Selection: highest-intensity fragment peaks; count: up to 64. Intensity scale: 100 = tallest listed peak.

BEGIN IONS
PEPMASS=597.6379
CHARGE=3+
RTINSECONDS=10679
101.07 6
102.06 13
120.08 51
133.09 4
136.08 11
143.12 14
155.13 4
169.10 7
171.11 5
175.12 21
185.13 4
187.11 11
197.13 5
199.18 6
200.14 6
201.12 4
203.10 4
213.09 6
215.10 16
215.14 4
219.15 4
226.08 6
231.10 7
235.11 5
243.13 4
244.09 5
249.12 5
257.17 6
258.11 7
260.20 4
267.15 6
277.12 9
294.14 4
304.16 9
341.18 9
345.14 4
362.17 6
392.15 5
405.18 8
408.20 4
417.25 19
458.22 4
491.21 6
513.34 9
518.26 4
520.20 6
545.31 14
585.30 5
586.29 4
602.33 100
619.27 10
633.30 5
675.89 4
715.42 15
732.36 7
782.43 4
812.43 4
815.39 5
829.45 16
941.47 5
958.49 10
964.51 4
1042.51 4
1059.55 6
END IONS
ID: VDFEQLTENLGQLER
ID confidence: high
Elemental formula: C77H123N21O28 | Explained intensity: 80% | Protein's organism: Homo sapiens
Interpreted peaks:
immonium Q: 101.07
immonium E: 102.06
immonium F: 120.08
internal LG-28: 143.12
internal LG: 171.11
y1: 175.12
a2: 187.11
internal LT-18: 197.13
internal TE-28: 203.10
internal TE-18: 213.09
b2: 215.10
internal LT: 215.14
internal EN-18: 226.08
internal TE: 231.10
internal LE: 243.13
internal EN: 244.09
internal FE-28: 249.12
internal EQ: 258.11
internal FE: 277.12
y2: 304.16
internal TEN: 345.14
b3: 362.17
internal DFE: 392.15
internal FEQ: 405.18
y3: 417.25
b4: 491.21
internal FEQL: 518.26
internal DFEQ: 520.20
y4: 545.31
y5-17: 585.30
y5: 602.33
b5: 619.27
y6: 715.42
b6: 732.36
y7-17: 812.43
b7-18: 815.39
y7: 829.45
y8-17: 941.47
y8: 958.49
y9-17: 1042.51
y9: 1059.55

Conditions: The origin of the sample is Homo sapiens. Enzyme: trypsin. Which fragmentation method? HCD.